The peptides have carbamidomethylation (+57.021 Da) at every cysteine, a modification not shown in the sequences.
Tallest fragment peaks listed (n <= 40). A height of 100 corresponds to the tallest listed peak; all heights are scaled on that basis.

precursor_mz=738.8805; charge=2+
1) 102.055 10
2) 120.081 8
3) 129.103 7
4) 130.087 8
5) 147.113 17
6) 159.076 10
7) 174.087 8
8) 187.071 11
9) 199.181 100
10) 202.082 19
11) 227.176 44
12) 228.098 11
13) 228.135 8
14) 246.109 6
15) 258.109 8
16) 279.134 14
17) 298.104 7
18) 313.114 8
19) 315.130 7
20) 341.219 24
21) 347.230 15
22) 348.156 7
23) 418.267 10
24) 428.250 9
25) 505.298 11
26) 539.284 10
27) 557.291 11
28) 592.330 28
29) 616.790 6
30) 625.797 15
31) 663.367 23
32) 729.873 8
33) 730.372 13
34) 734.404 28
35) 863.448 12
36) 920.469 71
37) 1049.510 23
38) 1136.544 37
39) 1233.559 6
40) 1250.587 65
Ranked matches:
- IINSEGEAASSASIK - near certain, 99%
Molecular formula: C61H105N17O25
Calculated monoisotopic mass: 1475.7468 Da
Precursor mass error: -0.2 ppm
Intensity explained: 93%
Protein match: Prion-like-, putative (Bma-ketn-1, A0A4E9FQM8)
Observed mass: 1475.746 Da
What each peak is:
1) 102.055 10 "imm(E)"
2) 120.081 8 "?"
3) 129.103 7 "y1-H2O"
4) 130.087 8 "y1-NH3"
5) 147.113 17 "y1"
6) 159.076 10 "int. AS"
7) 174.087 8 "int. NS-CO"
8) 187.071 11 "int. EG"
9) 199.181 100 "a2"
10) 202.082 19 "int. NS"
11) 227.176 44 "b2"
12) 228.098 11 "int. ASS-H2O"
13) 228.135 8 "int. IN"
14) 246.109 6 "int. ASS"
15) 258.109 8 "int. GEA"
16) 279.134 14 "?"
17) 298.104 7 "?"
18) 313.114 8 "?"
19) 315.130 7 "?"
20) 341.219 24 "b3"
21) 347.230 15 "y3"
22) 348.156 7 "?"
23) 418.267 10 "y4"
24) 428.250 9 "b4"
25) 505.298 11 "y5"
26) 539.284 10 "b5-H2O"
27) 557.291 11 "b5"
28) 592.330 28 "y6"
29) 616.790 6 "y13-H2O²⁺"
30) 625.797 15 "y13²⁺"
31) 663.367 23 "y7"
32) 729.873 8 "prec-H2O²⁺"
33) 730.372 13 "prec-NH3²⁺"
34) 734.404 28 "y8"
35) 863.448 12 "y9"
36) 920.469 71 "y10"
37) 1049.510 23 "y11"
38) 1136.544 37 "y12"
39) 1233.559 6 "y13-NH3"
40) 1250.587 65 "y13"

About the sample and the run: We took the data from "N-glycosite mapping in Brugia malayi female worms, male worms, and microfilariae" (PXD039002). The sample was prepared from Brugia malayi. Sample details: material: whole worms; time: adult male; treatment: PNGase F deglycosylation in 18O water; extract: total tryptic peptides (no enrichment). For digestion, trypsin was used. The instrument in this experiment was Q Exactive.